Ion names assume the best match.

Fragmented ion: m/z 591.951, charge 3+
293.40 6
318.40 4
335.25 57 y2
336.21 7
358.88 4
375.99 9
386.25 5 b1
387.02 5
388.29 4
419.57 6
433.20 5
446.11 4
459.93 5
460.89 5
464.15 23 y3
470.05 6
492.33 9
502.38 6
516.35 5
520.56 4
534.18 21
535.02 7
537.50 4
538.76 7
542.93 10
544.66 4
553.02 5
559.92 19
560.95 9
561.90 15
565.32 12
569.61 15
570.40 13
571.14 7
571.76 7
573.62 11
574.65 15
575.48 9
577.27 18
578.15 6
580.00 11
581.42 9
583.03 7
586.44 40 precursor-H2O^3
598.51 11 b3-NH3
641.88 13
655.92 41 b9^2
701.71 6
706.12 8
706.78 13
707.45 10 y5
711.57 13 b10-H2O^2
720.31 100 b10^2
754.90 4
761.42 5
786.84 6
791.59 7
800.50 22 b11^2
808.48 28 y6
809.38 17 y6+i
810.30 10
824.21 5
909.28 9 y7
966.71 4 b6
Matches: {"[+229.1629]-RTQYSTTNEEC[+57.0215]R": "98%"}
Modifications: a TMT 6/10/11-plex tag on the N-terminus and carbamidomethylation on C11 | Explained intensity: 48% | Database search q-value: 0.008 | Protein: Flagellar outer dynein arm-docking complex protein 1 (PAPYR_311, A0ABQ8UVE0) | Neutral mass: 1772.831 Da

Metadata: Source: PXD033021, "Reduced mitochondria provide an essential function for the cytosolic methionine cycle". Organism: Paratrimastix pyriformis. Sample conditions: material: cells; tmt channels: differential centrifugation subcellular fractions (LOPIT). The proteins underwent trypsin digestion. Data were collected with CID fragmentation on Orbitrap Fusion. Fragment tolerance: 0.5 m/z.